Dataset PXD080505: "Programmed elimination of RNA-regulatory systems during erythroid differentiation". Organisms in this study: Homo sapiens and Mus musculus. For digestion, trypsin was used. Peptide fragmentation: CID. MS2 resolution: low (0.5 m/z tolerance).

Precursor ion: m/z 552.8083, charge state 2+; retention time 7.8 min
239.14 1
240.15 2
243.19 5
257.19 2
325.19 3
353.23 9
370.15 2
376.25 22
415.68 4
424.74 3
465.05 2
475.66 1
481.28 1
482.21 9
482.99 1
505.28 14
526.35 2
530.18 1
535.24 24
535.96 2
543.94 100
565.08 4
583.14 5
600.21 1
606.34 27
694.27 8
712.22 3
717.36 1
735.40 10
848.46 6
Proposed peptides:
1. QQLETEK(+229.16), high, 99%
Modifications: a TMT 6/10/11-plex tag on K7 | Monoisotopic mass: 1103.6025 Da | Precursor error: -0.4 ppm | Matched intensity: 80% | Bonds covered: 5 of 6 | Observed mass: 1103.602 Da | Stretches of unproven order: none
Peaks accounted for: 240.15 = b2-NH3, 257.19 = b2, 353.23 = b3-NH3, 370.15 = b3, 376.25 = y1, 415.68 = y5-H2O^2, 424.74 = y5^2, 482.21 = b4-NH3, 505.28 = y2, 543.94 = parent-H2O^2, 583.14 = b5-NH3, 606.34 = y3, 712.22 = b6-NH3, 717.36 = y4-H2O, 735.40 = y4, 848.46 = y5